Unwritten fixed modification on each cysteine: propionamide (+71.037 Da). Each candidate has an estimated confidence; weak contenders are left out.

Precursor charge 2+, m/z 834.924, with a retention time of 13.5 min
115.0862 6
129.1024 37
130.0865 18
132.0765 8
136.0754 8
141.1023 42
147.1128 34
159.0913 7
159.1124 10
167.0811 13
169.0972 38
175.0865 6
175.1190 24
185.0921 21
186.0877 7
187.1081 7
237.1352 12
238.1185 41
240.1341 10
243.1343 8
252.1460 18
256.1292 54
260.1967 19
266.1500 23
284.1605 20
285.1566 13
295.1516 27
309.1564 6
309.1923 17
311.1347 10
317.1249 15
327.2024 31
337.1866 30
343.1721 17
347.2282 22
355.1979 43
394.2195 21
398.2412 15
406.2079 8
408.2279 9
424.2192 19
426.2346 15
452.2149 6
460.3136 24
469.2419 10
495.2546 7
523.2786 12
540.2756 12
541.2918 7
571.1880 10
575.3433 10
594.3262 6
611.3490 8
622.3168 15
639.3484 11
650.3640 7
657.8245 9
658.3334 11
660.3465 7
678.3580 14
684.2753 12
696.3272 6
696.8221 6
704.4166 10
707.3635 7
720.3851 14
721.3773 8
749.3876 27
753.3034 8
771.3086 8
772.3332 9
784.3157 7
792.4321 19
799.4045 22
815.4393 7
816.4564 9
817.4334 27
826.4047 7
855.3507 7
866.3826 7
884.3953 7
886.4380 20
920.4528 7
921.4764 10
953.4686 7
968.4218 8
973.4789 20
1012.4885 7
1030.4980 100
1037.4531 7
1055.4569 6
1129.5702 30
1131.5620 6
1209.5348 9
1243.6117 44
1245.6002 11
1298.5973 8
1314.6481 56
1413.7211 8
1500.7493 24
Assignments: 147.1128 (y(1)); 260.1967 (y(2)); 347.2282 (y(3)); 460.3136 (y(4)); 575.3433 (y(5)); 749.3876 (y(6)); 886.4380 (y(7)); 973.4789 (y(8)); 1030.4980 (y(9)); 1129.5702 (y(10)); 1243.6117 (y(11)); 1314.6481 (y(12)); 657.8245 (y(12)^2); 1413.7211 (y(13)); 707.3635 (y(13)^2); 1500.7493 (y(14)); 799.4045 (y(15)^2); 169.0972 (b(2)); 256.1292 (b(3)); 355.1979 (b(4)); 426.2346 (b(5)); 540.2756 (b(6)); 639.3484 (b(7)); 920.4528 (b(10)); 1209.5348 (b(12)); 129.1024 (y(1)-H2O); 130.0865 (y(1)-NH3); 1012.4885 (y(9)-H2O); 238.1185 (b(3)-H2O); 337.1866 (b(4)-H2O); 408.2279 (b(5)-H2O); 678.3580 (b(8)-H2O); 452.2149 (b(10)-NH3^2); 696.3272 (b(14)-H2O^2); 696.8221 (b(14)-NH3^2); 141.1023 (a(2)); 327.2024 (a(4)); 398.2412 (a(5)); 611.3490 (a(7)); 826.4047 (p-NH3^2); 159.1124 (int. SV-CO); 167.0811 (int. PS-H2O); 185.0921 (int. PS); 186.0877 (int. AN); 187.1081 (int. SV); 266.1500 (int. PSV-H2O); 284.1605 (int. PSV); 285.1566 (int. VAN); 469.2419 (int. PSVAN)
Peptide matches:
1. APSVANVGSHCDLSLK (99%)
Modifications: only the fixed ones; Formula: C70H117N21O24S; Backbone bonds with an ion: 15 of 15; Taxon: Homo sapiens; Precursor neutral mass: 1667.833 Da; Order taken from the database: none

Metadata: The sample material stems from Homo sapiens. Conditions of this sample: material: cerebral thrombus; clinical group: acute ischemic stroke with large vessel occlusion; treatment: mechanical thrombectomy; extract: gel portion 130-40 kDa, in-gel tryptic digest. Proteolytic enzyme: trypsin. Fragmentation by HCD; spectra measured on Q Exactive.